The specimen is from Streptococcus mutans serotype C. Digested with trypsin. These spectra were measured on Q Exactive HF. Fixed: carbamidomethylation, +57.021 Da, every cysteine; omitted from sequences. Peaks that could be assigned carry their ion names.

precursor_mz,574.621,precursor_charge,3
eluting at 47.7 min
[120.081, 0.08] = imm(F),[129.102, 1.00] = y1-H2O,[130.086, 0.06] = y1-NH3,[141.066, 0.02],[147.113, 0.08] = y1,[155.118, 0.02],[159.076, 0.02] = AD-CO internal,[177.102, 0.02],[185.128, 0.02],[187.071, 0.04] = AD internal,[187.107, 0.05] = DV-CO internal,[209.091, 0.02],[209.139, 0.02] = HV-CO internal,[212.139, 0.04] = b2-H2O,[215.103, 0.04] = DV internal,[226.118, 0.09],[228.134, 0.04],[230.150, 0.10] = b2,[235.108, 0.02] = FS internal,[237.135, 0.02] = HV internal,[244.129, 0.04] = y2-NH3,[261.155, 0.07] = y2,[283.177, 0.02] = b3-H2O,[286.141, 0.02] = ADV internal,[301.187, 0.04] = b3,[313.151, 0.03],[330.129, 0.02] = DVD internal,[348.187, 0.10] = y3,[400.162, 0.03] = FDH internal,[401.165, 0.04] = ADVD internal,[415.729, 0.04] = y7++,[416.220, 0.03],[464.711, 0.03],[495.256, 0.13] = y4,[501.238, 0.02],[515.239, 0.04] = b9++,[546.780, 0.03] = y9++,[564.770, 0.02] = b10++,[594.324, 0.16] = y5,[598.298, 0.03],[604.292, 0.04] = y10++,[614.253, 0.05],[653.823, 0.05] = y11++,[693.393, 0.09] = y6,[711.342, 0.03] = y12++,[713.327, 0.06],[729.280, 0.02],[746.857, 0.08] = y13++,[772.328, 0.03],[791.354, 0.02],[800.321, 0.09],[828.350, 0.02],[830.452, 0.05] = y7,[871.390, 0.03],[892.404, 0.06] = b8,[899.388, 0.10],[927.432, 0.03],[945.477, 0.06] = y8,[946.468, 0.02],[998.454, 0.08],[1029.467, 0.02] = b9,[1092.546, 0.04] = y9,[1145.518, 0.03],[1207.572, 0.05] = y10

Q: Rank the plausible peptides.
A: TKADVDFDHVVFSNK
Chance of being right: 0.99